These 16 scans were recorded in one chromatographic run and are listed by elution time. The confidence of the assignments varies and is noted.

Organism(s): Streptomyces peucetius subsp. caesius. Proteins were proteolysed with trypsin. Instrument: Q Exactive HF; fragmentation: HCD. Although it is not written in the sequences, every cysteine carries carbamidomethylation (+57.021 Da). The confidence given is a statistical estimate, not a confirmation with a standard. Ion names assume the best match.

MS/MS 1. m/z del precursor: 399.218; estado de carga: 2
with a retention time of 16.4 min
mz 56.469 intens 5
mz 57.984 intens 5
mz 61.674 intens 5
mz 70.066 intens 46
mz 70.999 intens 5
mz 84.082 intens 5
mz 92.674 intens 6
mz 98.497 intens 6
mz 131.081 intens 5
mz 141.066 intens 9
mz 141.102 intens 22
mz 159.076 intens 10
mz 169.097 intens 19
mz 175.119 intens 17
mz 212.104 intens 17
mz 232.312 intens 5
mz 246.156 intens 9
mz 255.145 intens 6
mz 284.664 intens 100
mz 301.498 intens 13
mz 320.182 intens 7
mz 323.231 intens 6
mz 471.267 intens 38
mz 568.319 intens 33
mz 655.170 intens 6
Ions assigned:
70.066,P immonium
131.081,a2
141.066,b2-H2O
141.102,internal-AP-CO
159.076,b2
169.097,internal-AP
175.119,y1
212.104,b3-H2O
255.145,y2-NH3
284.664,y6^2
320.182,y7^2
471.267,y5
568.319,y6
Ranked matches:
1. ASAPAGAPR 80%

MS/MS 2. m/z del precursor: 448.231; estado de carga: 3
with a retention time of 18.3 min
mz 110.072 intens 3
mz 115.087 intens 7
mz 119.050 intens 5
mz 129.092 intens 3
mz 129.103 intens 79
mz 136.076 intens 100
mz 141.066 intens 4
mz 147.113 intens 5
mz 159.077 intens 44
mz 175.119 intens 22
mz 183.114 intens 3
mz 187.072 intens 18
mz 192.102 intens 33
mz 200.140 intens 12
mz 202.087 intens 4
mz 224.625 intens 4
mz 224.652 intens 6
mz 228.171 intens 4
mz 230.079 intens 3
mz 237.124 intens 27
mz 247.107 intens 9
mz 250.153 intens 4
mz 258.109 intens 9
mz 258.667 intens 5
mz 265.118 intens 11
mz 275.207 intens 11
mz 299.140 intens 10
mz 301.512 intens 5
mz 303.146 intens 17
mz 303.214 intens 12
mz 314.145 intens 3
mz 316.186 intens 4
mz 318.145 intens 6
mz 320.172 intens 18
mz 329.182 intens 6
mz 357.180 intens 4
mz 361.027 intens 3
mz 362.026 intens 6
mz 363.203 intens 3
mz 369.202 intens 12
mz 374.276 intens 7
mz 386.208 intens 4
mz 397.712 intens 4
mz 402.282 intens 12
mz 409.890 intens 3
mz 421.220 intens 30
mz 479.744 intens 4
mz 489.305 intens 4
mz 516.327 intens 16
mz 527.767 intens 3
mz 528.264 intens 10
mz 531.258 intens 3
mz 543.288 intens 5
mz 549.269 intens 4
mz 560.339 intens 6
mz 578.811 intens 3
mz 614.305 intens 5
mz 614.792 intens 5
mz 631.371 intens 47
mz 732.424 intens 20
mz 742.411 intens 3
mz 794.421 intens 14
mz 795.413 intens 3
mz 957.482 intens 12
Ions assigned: none made
Ranked matches: unidentified

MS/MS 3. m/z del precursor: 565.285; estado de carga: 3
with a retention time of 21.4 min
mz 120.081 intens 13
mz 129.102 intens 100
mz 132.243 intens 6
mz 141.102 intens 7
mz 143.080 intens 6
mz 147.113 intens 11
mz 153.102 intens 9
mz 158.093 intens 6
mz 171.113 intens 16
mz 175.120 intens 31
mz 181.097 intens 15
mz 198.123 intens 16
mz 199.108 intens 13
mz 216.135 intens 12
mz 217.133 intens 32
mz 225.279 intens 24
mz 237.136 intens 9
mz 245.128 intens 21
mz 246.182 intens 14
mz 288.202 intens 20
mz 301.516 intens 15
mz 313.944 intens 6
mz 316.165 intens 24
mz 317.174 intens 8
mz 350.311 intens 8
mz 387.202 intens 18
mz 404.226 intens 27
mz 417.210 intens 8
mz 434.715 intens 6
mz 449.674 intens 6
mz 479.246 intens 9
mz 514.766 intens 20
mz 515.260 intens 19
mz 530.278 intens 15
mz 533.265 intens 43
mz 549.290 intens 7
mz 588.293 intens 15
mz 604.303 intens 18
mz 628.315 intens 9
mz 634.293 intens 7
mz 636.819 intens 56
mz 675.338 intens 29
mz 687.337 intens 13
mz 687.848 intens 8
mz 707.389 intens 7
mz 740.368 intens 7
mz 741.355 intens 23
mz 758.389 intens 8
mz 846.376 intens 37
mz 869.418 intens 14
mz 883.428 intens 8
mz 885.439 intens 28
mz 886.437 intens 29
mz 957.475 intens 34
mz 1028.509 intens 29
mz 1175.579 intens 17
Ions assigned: none made
Ranked matches: not identified

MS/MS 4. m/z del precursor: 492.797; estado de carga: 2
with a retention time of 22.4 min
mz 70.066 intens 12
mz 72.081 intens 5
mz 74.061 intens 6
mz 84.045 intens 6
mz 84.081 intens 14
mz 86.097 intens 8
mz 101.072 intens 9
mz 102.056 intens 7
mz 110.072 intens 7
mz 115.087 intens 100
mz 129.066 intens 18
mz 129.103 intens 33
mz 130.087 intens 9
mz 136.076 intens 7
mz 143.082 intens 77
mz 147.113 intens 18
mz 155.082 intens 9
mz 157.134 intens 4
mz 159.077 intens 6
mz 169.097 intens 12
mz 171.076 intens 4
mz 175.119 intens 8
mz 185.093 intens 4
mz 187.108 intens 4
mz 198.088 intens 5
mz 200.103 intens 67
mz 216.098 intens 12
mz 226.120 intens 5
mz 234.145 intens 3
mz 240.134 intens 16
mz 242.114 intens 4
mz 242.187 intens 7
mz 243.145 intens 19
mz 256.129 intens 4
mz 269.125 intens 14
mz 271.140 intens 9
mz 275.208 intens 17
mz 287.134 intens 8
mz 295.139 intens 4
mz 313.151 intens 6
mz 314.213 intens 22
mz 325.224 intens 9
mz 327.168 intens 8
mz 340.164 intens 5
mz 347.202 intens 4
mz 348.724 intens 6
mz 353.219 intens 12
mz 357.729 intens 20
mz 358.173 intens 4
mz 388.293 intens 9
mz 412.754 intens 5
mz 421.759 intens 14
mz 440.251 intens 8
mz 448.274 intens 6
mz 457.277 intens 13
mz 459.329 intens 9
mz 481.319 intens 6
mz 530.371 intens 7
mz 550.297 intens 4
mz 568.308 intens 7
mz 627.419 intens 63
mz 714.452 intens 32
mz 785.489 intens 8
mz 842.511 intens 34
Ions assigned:
70.066,P immonium
72.081,V immonium
84.045,E-H2O immonium
84.081,K-NH3 immonium
102.056,E immonium
115.087,a2
129.103,y1-H2O
130.087,y1-NH3
143.082,b2
147.113,y1
240.134,b3
243.145,internal-GGK
275.208,y2
412.754,y8-H2O^2
421.759,y8^2
448.274,y9-H2O^2
457.277,y9^2
568.308,internal-PKEVGG
842.511,y8
Ranked matches:
1. AAPKEVGGKK 55%

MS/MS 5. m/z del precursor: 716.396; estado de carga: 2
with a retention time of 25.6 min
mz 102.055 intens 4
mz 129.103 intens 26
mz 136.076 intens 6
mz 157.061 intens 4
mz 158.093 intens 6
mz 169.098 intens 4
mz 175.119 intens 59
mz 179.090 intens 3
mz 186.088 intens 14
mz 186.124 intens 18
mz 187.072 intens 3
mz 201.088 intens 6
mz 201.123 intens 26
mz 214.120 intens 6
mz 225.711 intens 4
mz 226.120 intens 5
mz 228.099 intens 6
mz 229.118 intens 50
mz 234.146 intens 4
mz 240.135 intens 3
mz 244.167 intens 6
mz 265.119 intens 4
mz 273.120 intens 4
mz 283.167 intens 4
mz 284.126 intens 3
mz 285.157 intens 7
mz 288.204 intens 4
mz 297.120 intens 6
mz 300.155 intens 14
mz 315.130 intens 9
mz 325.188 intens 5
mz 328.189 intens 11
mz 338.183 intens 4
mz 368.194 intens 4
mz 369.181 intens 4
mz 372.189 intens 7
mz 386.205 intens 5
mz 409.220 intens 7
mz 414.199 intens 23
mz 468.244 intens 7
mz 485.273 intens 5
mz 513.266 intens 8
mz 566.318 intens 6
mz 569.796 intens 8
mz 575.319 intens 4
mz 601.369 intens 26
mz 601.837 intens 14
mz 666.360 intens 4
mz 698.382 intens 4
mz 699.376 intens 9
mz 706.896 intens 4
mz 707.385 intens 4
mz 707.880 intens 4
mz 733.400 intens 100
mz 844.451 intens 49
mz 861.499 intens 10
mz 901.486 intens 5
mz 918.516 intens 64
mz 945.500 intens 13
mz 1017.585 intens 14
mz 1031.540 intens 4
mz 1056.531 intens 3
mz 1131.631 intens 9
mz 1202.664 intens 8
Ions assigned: none made
Ranked matches: no confident match

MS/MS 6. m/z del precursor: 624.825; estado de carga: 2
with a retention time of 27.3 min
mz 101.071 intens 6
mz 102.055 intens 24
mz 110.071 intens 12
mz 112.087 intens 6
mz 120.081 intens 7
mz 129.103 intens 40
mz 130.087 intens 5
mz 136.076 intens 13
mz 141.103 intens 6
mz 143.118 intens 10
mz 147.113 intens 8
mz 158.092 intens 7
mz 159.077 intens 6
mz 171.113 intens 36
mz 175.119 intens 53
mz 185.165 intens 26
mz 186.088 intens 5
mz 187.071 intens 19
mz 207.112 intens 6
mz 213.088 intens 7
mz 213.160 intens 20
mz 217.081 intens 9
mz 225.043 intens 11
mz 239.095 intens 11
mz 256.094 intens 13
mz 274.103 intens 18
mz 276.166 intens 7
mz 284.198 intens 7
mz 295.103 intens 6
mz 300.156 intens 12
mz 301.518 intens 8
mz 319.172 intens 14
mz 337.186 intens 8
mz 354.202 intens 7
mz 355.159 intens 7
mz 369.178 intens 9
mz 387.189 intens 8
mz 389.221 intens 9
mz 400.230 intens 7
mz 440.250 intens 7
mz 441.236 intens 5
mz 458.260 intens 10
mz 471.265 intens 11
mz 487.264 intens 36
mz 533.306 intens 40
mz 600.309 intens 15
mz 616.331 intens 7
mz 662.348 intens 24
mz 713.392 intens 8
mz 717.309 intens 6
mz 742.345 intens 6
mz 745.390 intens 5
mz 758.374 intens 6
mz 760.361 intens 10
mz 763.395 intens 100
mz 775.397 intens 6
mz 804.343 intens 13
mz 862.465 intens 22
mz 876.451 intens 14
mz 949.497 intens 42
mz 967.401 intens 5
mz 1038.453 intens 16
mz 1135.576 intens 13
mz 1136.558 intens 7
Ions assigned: none made
Ranked matches: not identified

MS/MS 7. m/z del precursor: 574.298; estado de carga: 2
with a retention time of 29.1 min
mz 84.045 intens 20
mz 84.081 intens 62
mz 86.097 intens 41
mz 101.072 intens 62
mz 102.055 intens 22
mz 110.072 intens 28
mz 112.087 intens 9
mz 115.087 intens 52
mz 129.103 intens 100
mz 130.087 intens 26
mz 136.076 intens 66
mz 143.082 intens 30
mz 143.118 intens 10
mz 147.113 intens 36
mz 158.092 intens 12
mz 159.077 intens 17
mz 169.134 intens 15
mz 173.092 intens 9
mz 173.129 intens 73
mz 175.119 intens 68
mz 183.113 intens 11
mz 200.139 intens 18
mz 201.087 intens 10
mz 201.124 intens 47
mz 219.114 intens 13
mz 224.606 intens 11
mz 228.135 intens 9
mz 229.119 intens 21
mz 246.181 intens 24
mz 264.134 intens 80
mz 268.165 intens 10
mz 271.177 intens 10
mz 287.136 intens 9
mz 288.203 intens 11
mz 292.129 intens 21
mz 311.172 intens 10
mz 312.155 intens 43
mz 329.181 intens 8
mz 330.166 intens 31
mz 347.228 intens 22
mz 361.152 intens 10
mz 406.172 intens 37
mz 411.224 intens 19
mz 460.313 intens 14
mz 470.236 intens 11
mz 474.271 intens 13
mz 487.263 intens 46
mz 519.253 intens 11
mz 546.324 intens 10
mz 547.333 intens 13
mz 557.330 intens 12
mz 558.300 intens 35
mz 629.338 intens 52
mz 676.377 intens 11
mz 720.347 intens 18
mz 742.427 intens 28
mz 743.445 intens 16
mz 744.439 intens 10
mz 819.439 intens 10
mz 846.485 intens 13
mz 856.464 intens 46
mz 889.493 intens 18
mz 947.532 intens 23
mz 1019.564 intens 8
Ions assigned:
101.072,a2
112.087,R-NH3 immonium
158.092,y1-NH3
175.119,y1
200.139,a3
228.135,b3
311.172,b4-H2O
329.181,b4
720.347,y7
Ranked matches:
1. GAVTVATNMAGR 50%
2. TVTIDDEAGVK 10%

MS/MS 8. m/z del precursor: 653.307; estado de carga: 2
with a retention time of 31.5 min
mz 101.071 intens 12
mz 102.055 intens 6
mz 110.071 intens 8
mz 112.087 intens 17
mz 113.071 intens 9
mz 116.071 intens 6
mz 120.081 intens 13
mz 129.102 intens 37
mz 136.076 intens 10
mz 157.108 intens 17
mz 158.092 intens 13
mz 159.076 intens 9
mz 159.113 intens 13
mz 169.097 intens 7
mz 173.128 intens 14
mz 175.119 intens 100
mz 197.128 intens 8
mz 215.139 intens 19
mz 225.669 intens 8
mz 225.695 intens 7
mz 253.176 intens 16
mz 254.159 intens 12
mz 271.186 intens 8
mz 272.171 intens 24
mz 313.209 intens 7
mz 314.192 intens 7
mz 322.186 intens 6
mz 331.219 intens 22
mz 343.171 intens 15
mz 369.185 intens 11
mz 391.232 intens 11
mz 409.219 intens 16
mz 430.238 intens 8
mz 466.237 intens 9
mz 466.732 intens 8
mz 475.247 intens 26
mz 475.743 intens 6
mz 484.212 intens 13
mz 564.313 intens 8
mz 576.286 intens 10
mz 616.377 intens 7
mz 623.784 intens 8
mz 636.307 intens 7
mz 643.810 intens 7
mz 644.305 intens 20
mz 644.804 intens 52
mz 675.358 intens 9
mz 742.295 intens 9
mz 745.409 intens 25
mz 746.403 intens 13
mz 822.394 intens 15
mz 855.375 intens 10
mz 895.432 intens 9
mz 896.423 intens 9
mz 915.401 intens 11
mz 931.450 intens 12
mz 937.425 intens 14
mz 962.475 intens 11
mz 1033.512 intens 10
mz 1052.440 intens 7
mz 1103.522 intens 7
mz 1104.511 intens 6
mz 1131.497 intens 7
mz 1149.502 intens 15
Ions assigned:
102.055,E immonium
112.087,R-NH3 immonium
157.108,y1-H2O
158.092,y1-NH3
175.119,y1
254.159,b2
369.185,b3
644.305,p-H2O^2
644.804,p-NH3^2
937.425,y9
1052.440,y10
1131.497,b11
1149.502,y11
Ranked matches:
1. RPDGSSSEDSLR 65%

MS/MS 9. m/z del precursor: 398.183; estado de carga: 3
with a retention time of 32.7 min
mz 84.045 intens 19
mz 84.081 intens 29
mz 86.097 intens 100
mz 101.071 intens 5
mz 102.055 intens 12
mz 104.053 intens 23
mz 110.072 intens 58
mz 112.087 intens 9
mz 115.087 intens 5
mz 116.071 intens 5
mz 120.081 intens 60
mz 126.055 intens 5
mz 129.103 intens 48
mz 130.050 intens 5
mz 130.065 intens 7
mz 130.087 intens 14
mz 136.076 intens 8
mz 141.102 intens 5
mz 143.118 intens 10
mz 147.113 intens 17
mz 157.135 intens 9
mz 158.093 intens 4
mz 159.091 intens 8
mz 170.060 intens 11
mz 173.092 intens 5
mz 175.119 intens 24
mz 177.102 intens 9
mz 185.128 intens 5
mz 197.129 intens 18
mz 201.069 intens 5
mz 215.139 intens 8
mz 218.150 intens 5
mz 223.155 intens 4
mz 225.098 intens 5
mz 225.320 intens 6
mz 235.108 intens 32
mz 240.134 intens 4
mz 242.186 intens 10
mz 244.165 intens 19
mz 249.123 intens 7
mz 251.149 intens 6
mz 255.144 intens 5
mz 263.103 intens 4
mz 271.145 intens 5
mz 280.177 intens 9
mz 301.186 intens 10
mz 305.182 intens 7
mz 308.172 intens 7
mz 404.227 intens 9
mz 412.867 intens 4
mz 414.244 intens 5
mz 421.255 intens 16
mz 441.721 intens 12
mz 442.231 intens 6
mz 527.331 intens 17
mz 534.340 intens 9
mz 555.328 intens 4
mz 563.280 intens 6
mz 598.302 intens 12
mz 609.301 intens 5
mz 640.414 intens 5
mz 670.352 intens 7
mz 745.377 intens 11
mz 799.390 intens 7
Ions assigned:
84.045,E-H2O immonium
84.081,K-NH3 immonium
86.097,L/I immonium
102.055,E immonium
104.053,M immonium
110.072,H immonium
120.081,F immonium
129.103,y1-H2O
130.087,y1-NH3
147.113,y1
218.150,y2
305.182,y3
555.328,y5
670.352,y6
799.390,y7
Ranked matches:
1. MDFEDLHSAK 90%
Formula: C51H77N13O18S | Matched intensity: 49%

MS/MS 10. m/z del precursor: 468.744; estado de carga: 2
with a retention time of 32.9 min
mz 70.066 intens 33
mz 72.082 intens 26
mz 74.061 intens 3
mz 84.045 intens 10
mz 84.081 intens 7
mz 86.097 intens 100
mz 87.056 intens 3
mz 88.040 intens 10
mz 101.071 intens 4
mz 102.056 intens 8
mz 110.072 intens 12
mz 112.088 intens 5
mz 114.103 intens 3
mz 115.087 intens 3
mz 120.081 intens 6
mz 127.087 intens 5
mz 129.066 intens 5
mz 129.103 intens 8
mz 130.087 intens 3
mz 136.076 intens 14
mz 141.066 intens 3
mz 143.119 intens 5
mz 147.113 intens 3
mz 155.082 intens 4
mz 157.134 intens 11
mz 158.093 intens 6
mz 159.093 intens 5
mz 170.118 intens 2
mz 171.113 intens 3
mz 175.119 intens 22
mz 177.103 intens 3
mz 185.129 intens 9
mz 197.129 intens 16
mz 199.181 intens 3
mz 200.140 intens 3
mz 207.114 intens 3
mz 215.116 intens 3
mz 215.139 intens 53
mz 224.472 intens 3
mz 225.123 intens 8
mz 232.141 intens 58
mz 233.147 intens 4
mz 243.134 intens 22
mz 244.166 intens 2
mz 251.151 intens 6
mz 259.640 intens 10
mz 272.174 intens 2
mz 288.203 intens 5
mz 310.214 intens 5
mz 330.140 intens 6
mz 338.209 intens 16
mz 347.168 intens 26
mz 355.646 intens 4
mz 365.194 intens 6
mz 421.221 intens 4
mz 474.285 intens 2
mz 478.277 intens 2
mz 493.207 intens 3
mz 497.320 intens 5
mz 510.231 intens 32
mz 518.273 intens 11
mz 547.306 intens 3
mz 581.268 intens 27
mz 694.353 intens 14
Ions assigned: none made
Ranked matches: no peptide assigned

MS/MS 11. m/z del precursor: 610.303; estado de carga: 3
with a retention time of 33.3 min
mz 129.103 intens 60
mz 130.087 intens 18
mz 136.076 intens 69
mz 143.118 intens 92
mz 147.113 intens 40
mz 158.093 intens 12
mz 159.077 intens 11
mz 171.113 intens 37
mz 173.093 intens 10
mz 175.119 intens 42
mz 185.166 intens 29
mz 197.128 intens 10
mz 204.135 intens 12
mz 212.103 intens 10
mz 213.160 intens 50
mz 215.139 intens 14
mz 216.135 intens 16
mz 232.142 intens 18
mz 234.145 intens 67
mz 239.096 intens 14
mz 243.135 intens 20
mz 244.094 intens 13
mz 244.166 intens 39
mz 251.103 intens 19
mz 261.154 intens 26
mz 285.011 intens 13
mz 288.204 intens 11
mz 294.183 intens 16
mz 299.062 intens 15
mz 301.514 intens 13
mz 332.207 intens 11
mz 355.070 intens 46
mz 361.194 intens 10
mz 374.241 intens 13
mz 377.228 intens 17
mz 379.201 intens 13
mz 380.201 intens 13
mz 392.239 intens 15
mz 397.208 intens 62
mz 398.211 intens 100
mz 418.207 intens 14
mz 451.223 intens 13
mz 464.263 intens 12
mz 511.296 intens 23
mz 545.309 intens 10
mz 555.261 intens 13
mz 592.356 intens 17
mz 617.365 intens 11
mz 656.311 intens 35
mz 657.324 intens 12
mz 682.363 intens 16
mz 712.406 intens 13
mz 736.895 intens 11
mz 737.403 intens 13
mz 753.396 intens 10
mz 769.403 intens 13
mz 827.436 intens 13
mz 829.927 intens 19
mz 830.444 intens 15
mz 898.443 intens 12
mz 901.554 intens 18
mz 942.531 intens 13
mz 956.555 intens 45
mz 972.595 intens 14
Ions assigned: none made
Ranked matches: no peptide assigned

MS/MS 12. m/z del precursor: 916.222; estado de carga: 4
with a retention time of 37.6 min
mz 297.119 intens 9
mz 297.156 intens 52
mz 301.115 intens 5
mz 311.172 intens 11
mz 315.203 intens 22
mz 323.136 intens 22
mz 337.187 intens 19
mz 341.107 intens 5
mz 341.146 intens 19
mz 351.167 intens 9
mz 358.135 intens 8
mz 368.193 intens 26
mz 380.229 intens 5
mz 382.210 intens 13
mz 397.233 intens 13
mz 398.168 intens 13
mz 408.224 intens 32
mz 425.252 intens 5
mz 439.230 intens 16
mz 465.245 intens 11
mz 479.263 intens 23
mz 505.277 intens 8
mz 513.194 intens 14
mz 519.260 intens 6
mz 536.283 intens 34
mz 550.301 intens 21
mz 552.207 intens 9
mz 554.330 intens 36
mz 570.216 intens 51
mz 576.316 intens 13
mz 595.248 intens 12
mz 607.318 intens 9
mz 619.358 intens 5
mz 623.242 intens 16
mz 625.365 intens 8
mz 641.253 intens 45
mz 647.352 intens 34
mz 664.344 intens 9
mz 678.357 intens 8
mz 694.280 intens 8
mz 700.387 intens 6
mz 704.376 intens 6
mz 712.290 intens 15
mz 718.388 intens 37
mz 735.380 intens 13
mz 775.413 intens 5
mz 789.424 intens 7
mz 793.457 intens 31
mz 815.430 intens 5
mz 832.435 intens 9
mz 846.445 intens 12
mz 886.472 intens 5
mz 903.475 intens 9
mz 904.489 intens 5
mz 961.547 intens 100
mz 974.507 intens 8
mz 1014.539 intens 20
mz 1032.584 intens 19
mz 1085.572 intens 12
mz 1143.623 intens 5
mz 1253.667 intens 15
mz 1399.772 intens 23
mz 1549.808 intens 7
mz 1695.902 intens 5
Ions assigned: none made
Ranked matches: unassigned

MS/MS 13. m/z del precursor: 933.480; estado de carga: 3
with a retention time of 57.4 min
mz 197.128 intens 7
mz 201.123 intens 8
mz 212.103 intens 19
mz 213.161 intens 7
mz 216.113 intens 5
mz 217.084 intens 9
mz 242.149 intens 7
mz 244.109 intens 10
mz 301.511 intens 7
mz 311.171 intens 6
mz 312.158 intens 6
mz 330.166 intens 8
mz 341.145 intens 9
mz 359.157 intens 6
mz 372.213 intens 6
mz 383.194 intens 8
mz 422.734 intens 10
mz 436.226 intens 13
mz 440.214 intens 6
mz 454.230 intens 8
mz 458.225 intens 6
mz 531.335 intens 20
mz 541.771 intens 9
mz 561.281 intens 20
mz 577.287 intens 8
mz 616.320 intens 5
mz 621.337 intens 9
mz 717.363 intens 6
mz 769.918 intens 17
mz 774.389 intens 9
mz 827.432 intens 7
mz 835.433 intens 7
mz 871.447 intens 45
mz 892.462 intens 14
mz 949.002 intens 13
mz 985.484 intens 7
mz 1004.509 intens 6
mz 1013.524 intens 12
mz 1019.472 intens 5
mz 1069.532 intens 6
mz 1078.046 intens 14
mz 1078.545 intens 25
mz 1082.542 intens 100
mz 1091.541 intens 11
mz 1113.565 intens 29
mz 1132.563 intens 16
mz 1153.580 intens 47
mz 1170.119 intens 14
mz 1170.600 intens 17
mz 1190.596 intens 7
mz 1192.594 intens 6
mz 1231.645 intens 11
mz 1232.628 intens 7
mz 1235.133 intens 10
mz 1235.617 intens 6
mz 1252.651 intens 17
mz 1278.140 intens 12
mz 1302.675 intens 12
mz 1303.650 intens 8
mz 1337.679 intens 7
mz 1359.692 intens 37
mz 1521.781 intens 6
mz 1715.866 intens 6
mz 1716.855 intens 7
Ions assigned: none made
Ranked matches: no peptide assigned

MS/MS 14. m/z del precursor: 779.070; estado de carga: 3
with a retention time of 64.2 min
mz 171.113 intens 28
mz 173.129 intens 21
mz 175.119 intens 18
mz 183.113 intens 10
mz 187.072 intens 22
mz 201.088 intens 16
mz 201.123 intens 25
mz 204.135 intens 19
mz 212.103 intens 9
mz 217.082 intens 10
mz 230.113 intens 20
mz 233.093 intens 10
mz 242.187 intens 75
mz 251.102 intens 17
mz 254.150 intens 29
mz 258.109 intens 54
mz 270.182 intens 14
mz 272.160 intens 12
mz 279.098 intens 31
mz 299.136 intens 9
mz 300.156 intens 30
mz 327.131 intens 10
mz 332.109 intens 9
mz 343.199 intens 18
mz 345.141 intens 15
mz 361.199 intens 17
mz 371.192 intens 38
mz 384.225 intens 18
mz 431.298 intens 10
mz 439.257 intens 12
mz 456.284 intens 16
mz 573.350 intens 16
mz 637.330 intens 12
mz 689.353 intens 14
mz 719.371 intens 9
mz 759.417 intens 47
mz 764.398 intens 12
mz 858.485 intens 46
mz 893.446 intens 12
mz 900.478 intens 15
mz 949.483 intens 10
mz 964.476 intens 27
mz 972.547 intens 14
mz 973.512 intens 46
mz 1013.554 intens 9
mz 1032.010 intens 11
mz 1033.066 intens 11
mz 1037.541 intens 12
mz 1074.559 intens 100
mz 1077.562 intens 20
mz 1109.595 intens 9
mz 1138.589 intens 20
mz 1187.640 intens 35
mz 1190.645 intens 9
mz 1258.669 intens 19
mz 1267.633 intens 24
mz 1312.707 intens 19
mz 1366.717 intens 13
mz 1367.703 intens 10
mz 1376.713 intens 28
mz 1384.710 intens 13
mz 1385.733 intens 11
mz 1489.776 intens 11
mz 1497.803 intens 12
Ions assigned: none made
Ranked matches: none found

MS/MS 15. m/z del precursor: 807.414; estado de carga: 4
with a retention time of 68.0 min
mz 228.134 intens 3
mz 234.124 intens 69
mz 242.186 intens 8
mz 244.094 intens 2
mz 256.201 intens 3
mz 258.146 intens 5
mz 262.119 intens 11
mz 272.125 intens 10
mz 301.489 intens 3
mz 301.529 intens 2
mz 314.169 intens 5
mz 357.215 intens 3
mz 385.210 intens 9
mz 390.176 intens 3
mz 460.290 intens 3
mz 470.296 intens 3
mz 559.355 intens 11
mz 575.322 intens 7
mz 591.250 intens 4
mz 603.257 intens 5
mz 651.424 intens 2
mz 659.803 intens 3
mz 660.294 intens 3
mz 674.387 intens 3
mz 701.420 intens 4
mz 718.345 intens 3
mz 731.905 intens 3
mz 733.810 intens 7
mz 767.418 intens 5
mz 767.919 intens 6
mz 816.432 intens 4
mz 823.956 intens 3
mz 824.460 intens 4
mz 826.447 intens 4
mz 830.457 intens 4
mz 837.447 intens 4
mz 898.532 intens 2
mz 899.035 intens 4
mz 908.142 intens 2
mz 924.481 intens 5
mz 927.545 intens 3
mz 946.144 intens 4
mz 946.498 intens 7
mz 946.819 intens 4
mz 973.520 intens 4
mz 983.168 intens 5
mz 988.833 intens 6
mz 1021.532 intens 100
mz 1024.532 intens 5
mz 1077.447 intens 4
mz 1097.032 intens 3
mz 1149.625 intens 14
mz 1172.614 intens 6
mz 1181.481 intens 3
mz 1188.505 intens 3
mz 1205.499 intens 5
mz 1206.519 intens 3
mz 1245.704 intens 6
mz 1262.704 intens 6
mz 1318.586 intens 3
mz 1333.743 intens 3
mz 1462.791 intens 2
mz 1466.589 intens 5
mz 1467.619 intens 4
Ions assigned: none made
Ranked matches: no confident match

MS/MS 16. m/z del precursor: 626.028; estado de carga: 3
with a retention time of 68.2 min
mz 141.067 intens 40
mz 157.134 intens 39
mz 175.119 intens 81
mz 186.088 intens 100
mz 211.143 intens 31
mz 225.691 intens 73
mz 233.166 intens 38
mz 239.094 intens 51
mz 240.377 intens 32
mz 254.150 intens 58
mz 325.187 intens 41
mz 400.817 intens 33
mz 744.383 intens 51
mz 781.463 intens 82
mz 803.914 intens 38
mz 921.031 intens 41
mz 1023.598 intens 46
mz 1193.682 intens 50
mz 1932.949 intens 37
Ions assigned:
175.119,y1
186.088,b2
781.463,y7
1023.598,y9
Ranked matches:
1. ANLAEALGLLETALALHR 90%
Formula: C83H142N24O25 | Matched intensity: 32%